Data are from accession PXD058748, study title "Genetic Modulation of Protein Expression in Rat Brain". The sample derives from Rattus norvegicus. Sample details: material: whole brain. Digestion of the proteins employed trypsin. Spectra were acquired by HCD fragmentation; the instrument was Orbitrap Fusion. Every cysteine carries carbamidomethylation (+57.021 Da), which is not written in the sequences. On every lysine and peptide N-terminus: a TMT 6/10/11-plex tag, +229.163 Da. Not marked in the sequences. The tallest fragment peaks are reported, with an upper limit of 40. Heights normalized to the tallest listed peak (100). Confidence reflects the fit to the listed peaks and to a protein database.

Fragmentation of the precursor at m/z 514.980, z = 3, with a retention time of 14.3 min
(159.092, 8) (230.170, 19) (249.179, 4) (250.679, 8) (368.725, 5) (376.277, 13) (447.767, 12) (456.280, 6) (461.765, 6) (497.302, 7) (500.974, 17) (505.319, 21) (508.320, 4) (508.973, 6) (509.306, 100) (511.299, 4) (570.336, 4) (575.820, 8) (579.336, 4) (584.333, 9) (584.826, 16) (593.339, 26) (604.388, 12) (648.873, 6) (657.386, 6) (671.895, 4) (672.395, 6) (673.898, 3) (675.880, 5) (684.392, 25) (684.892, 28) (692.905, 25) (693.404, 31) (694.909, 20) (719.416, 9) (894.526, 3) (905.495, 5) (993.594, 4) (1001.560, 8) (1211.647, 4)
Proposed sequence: RRPGGWVEK - confident, 99%
Mods: only the fixed ones
Chemical formula: C64[13C]8H117N19[15N]2O16
Intensity explained: 44%
Backbone bonds with an ion: 5 of 8
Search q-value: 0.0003
From protein: Sodium/potassium-transporting ATPase subunit alpha-1 (Atp1a1, P06685)
Protein's organism: Rattus norvegicus
Order taken from the database: P3-W6
Peak identities:
159.092  immonium W
230.170  cleaved tag
368.725  b5-17^2
376.277  y1
461.765  b6-17^2
505.319  y2
508.973  precursor-18^3
509.306  precursor-17^3
511.299  b7-17^2
570.336  y8-18^2
575.820  b8-17^2
579.336  y8^2
584.333  b8^2
604.388  y3
1001.560  y7